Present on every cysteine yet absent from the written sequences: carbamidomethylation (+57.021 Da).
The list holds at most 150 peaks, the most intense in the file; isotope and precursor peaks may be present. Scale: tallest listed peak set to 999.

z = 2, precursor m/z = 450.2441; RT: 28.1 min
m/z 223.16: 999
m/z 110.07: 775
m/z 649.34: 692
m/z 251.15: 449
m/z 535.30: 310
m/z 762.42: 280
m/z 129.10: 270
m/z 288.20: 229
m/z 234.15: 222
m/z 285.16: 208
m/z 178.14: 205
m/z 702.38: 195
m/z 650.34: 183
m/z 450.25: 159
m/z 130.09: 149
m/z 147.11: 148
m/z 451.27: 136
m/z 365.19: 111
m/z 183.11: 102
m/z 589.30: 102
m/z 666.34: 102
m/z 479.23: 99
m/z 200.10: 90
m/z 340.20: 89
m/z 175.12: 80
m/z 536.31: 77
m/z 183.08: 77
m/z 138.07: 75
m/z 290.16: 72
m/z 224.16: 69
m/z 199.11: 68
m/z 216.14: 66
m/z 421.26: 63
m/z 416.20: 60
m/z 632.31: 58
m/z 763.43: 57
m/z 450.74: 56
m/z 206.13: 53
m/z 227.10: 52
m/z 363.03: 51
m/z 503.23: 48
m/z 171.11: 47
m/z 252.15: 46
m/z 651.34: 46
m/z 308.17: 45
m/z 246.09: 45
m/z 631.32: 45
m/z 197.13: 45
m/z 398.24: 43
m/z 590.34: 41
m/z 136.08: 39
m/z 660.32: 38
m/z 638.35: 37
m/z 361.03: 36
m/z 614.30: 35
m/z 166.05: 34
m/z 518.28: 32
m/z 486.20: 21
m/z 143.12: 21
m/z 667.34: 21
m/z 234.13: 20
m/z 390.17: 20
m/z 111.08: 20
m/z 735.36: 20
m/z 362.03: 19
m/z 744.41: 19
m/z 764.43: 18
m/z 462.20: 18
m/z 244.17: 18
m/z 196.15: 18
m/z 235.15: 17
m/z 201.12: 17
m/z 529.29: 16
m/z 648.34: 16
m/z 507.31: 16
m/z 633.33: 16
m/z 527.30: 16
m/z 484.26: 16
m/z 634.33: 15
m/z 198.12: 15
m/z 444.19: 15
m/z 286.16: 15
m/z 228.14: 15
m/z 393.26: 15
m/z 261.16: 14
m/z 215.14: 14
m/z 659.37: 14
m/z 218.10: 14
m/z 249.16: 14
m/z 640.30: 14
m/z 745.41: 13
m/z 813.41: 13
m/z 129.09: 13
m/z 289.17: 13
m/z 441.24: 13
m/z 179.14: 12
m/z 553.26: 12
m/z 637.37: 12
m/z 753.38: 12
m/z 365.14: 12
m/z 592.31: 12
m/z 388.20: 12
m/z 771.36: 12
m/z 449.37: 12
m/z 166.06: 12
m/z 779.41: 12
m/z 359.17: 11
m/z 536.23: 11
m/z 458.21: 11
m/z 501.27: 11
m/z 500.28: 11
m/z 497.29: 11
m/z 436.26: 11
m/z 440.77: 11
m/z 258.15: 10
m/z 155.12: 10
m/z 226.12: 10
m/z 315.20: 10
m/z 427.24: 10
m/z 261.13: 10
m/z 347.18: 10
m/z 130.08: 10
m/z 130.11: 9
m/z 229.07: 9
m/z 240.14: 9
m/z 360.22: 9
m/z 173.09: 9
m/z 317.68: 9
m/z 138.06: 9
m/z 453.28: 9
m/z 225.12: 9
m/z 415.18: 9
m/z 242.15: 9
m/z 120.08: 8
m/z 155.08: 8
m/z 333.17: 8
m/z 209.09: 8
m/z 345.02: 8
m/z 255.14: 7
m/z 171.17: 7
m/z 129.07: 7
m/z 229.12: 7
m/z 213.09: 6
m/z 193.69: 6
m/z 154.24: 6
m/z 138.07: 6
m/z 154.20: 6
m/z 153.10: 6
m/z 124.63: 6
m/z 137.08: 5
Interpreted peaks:
- 110.07: Imm-H
- 111.08: Imm-H 13C
- 129.10: y1-H2O
- 130.09: y1-NH3
- 130.11: y1-H2O 13C
- 143.12: IG-CO internal
- 147.11: y1
- 171.11: IG internal
- 216.14: y2-H2O
- 218.10: NM-CO internal
- 223.16: a2
- 224.16: a2 13C
- 228.14: LN internal
- 234.15: y2
- 235.15: y2 13C
- 246.09: NM internal
- 251.15: b2
- 252.15: b2 13C
- 285.16: GLN internal
- 286.16: GLN internal 13C
- 290.16: b3-H2O
- 308.17: b3
- 347.18: y3-H2O
- 365.19: y3
- 393.26: a4
- 398.24: IGLN internal
- 416.20: GLNM internal
- 421.26: b4
- 441.24: precursor-H2O^2+
- 450.25: precursor^2+
- 450.74: precursor^2+ 13C
- 462.20: y4-NH3
- 479.23: y4
- 507.31: a5
- 518.28: b5-NH3
- 535.30: b5
- 536.31: b5 13C
- 592.31: y5
- 631.32: y6-H2O
- 632.31: y6-NH3
- 638.35: a6
- 648.34: b6-H2O
- 649.34: y6
- 650.34: y6 13C
- 651.34: y6 13C2
- 666.34: b6
- 667.34: b6 13C
- 735.36: b7-H2O
- 744.41: y7-H2O
- 745.41: y7-H2O 13C
- 753.38: b7
- 762.42: y7
- 763.43: y7 13C
- 764.43: y7 13C2
Peptide call: HIGLNMSK
Estimated confidence: 99%
Runners-up: -
Modifications: none
Chemical formula: C38H66N12O11S
Error: +4.6 ppm
Species: Homo sapiens
Neutral mass: 898.474 Da
Stretches of unproven order: none

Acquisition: Species of origin: Homo sapiens. Spectra were acquired by HCD fragmentation.